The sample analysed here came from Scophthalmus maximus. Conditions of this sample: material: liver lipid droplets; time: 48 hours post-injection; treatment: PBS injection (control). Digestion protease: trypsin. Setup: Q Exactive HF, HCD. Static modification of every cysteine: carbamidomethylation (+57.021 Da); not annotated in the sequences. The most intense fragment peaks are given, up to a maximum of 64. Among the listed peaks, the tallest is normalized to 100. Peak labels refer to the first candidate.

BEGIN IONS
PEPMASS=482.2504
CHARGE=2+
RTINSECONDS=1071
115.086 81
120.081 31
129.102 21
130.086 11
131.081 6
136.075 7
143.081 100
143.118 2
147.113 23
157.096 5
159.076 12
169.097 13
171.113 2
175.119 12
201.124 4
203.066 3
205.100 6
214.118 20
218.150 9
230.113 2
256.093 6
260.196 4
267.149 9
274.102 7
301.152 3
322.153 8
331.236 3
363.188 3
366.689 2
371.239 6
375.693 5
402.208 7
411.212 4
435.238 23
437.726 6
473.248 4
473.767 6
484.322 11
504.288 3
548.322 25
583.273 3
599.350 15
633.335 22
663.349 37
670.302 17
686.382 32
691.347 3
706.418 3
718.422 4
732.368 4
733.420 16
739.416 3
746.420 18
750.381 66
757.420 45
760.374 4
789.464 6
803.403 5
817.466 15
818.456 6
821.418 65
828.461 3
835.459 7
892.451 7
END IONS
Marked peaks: 175.119: y1+, 322.153: y2+, 435.238: y3+, 548.322: y4+, 663.349: y5+, 750.381: y6+, 375.693: y6++, 821.418: y7+, 411.212: y7++, 892.451: y8+, 143.081: b2+, 214.118: b3+, 301.152: b4+, 371.239: y3-CH4SO+, 484.322: y4-CH4SO+, 599.350: y5-CH4SO+, 686.382: y6-CH4SO+, 732.368: y6-H2O+, 366.689: y6-H2O++, 757.420: y7-CH4SO+, 803.403: y7-H2O+, 402.208: y7-H2O++, 828.461: y8-CH4SO+, 437.726: y8-H2O++, 115.086: a2+, 473.248: prec-H2O++, 131.081: internal AS-CO, 159.076: internal AS, 203.066: internal SD, 230.113: internal AAS, 256.093: internal ASD-H2O, 274.102: internal ASD
Best candidate: AAASDLLM(ox)R
Chance of being right: 0.99
PTMs: oxidation on M8
Intensity explained: 69%
Cleavages seen: 8 of 8
Precursor neutral mass: 962.486 Da
Order not fixed by the main ion series: none